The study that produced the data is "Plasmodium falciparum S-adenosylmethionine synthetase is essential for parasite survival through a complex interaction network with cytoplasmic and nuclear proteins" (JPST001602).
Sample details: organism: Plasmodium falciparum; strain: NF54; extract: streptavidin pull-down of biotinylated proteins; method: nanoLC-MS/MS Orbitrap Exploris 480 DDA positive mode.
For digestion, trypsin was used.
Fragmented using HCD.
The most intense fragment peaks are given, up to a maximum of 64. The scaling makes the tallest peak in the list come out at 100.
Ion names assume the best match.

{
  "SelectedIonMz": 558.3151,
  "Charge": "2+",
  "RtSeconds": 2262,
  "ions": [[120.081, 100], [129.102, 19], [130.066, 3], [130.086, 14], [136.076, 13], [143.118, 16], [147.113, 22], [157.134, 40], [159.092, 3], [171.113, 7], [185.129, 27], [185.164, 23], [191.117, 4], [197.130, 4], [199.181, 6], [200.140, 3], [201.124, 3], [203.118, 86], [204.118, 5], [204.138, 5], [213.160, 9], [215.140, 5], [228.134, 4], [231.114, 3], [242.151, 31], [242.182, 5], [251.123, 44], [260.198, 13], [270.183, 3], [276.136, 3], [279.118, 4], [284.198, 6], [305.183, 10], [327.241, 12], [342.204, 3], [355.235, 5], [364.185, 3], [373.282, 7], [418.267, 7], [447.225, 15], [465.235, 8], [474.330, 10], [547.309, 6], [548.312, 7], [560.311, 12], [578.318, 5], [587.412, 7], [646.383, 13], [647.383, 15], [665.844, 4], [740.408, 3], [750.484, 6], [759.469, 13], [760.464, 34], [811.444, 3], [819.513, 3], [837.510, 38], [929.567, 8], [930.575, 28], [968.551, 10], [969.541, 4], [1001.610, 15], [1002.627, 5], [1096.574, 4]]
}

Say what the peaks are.
y1 = 147.113, y2 = 260.198, y3 = 373.282, y4 = 474.330, y5 = 587.412, y6 = 750.484, y7 = 837.510, y8 = 968.551, b2 = 279.118, y1-H2O = 129.102, y1-NH3 = 130.086, a2 = 251.123, int SYL = 364.185, int SYLT = 465.235, immonium F = 120.081, immonium Y = 136.076

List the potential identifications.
{"FMSYLTLIK": "confident, 99%"}
Probable co-eluting peptide: LAGILVELTGK (2+, m/z 557.35): b2 = 185.129, b3 = 242.151, y3 = 305.183, b4 = 355.235, y4 = 418.267, y5 = 547.309, y6 = 646.383, y9 = 929.567